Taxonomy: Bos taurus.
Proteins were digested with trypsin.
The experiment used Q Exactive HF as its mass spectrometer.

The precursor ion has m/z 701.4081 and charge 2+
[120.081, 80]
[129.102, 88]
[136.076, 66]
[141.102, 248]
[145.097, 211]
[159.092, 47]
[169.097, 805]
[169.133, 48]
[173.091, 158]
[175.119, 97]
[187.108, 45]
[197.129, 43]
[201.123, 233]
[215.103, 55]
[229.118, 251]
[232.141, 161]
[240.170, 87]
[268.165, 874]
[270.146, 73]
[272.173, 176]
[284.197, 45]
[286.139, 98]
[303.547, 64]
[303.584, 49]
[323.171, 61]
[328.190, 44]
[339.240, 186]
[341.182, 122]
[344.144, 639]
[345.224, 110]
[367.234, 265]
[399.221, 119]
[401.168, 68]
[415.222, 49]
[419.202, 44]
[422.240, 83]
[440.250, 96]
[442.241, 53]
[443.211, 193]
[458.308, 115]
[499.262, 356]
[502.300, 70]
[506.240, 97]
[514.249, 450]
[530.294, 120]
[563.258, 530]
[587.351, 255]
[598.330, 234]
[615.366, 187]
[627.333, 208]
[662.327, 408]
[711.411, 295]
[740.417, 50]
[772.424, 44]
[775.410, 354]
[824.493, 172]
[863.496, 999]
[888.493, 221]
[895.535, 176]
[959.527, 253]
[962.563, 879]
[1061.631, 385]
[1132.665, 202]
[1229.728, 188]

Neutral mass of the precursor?
1400.802 Da, from (m/z − 1.00728) × 2.

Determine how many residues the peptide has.
Its length is 13 residues.

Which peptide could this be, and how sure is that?
TAPAVVYIEILGR
Chance of being right: 0.99
Alternative assignments: none in contention

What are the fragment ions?
y7 = 863.50 | y8 = 962.56 | internal PAV = 268.17 | y9 = 1061.63 | internal PAVV = 367.23 | y5 = 587.35 | a2 = 145.10 | y10 = 1132.67 | y11 = 1229.73 | y11 2+ = 615.37 | y2 = 232.14 | b2 = 173.09 | b4 = 341.18 | internal PAVVY = 530.29 | y4 = 458.31 | y3 = 345.22 | y1 = 175.12 | b5 = 440.25 | b5-H2O = 422.24 | b3 = 270.15 | imm Y = 136.08 | b4-H2O = 323.17 | internal ILG = 284.20

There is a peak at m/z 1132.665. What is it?
That peak, m/z 1132.665, is y10: the last 10 residues (AVVYIEILGR), charge 1+.

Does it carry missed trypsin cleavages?
No missed sites.

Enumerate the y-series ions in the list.
y1, y2, y3, y4, y5, y7, y8, y9, y10 and y11.